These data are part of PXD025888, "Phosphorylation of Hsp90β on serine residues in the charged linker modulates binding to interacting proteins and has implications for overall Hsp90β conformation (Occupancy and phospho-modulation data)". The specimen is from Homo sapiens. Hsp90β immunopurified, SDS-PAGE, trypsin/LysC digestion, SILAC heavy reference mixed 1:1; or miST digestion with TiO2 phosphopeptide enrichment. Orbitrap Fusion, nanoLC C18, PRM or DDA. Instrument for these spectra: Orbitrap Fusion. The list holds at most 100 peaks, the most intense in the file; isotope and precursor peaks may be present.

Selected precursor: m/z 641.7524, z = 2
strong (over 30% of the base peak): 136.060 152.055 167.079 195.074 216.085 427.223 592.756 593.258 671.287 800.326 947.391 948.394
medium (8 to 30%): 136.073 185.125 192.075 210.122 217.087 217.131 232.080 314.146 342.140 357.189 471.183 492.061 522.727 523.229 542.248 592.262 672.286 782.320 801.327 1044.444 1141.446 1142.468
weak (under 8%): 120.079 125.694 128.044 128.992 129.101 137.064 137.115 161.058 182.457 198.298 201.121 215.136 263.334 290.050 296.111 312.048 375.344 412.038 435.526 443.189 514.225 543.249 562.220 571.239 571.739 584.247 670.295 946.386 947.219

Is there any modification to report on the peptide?
Yes. Mods: phosphorylation on S2 and a heavy SILAC label on R10.

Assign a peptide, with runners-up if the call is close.
AS[Phospho]PFEEDQNR[Label:13C(6)15N(4)] (confident)

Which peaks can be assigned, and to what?
120.08 [F immonium] | 185.13 [y1] | 427.22 [y3] | 514.23 [b5-H3PO4] | 522.73 [y8²⁺] | 523.23 [y8²⁺+i] | 542.25 [y4] | 543.25 [y4+i] | 592.76 [parent-H3PO4²⁺] | 593.26 [parent-H3PO4²⁺+i] | 671.29 [y5] | 672.29 [y5+i] | 782.32 [y6-H2O] | 800.33 [y6] | 801.33 [y6+i] | 947.39 [y7] | 948.39 [y7+i] | 1044.44 [y8]